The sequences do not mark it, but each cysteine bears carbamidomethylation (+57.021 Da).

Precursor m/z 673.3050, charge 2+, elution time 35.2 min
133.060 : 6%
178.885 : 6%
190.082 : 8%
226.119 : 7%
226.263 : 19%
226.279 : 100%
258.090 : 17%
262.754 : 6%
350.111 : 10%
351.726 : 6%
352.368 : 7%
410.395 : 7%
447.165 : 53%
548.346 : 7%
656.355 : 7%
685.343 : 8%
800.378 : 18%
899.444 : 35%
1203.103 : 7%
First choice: KQEAVEDVPCGN
Chance of being right: 0.99
Precursor mass error: -1.9 ppm
Bond coverage: 6 of 11
From protein: Elongation factor Tu, chloroplastic (CHLRE_12g516200v5, A8JHX9)
Organism: Chlamydomonas reinhardtii
Order taken from the database: K1-E6
Peak identities:
ion	m/z
y1	133.06
y2	190.08
int(PC)	258.09
y3	350.11
y4	447.17
b6	685.34
b7	800.38
b8	899.44

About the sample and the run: Species in the dataset: Synechocystis sp. PCC 6803 and Chlamydomonas reinhardtii. Digitonin lysis, anti-VIPP1 (Protein A Dynabeads) or anti-FLAG M2 immunoprecipitation, SDS-PAGE, in-gel reduction, alkylation and trypsin digestion; nano-LC C18 with Orbitrap Exploris 480 FAIMS DDA or Orbitrap Astral DIA. The sample: extract: co-immunoprecipitation eluate, in-gel trypsin digest. Digestion was done with trypsin. Tandem mass spectra were obtained by HCD.